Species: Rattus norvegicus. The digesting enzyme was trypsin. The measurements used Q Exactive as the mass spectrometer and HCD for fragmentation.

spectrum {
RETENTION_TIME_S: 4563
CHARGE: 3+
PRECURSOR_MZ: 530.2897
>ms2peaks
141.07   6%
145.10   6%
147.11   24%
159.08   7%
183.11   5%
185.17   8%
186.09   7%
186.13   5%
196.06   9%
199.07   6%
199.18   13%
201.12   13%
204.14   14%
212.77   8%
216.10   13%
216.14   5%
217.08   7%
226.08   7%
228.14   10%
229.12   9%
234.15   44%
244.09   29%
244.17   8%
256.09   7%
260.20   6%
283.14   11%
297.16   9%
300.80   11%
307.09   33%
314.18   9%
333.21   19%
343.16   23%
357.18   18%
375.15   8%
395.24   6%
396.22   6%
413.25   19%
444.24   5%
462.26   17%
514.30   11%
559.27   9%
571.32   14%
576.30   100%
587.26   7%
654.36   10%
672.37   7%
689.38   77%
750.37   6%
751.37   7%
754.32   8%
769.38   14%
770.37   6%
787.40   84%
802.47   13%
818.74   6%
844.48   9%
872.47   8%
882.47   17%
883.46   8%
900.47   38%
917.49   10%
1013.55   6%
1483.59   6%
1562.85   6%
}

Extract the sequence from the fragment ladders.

Neutral precursor mass: 1587.847 Da, from m/z 530.2897 at charge 3+.

Take water plus a proton (19.018) as the start and read the y series from the C-terminus:
y1 147.11: +128.09 = K
y2 234.15: +87.04 = S
y3 333.21: +99.06 = V
y4 462.26: +129.05 = E
y5 576.30: +114.04 = N
y6 689.38: +113.08 = L/I
y7 802.47: +113.09 = L/I
y8 917.49: +115.02 = D
From the last y ion to the intact peptide (MH+): 671.36 = residues not identified by this step

For the b series, read from the N-terminus and start from a proton (1.007):
b2 186.13: +185.12 = a gap that may be G + K (this step gives no order)
b3 314.18: +128.05 = Q
b4 413.25: +99.07 = V
b5 514.30: +101.05 = T
b6 571.32: +57.02 = G
b7 672.37: +101.05 = T
b8 787.40: +115.03 = D
b9 900.47: +113.07 = L/I
b10 1013.55: +113.08 = L/I

So far the sequence reads {185.12}QVTGTDLLNEVSK, with masses in place of the unread parts. I and L are not distinguished.

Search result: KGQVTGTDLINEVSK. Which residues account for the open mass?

KG weighs 185.116, for the gap of 185.12.
Total: 1587.847 Da calculated, 1587.847 Da from the precursor.

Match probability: 0.99
Fragment matches: 141.07 is internal-TG-H2O; 147.11 is y(1); 159.08 is internal-TG; 183.11 is internal-VT-H2O; 186.09 is internal-GQ; 186.13 is b(2); 199.07 is internal-TD-H2O; 201.12 is internal-VT; 216.10 is internal-NE-CO; 216.14 is y(2)-H2O; 217.08 is internal-TD; 226.08 is internal-NE-H2O; 228.14 is internal-QV; 229.12 is internal-DL; 234.15 is y(2); 244.09 is internal-NE; 297.16 is b(3)-NH3; 314.18 is b(3); 333.21 is y(3); 343.16 is internal-NEV; 357.18 is internal-INE; 375.15 is internal-TGTD; 395.24 is b(4)-H2O; 396.22 is b(4)-NH3; 413.25 is b(4); 444.24 is y(4)-H2O; 462.26 is y(4); 514.30 is b(5); 559.27 is y(5)-NH3; 571.32 is b(6); 576.30 is y(5); 654.36 is b(7)-H2O; 672.37 is b(7); 689.38 is y(6); 769.38 is b(8)-H2O; 770.37 is b(8)-NH3; 787.40 is b(8); 802.47 is y(7); 882.47 is b(9)-H2O; 883.46 is b(9)-NH3; 900.47 is b(9); 917.49 is y(8); 1013.55 is b(10)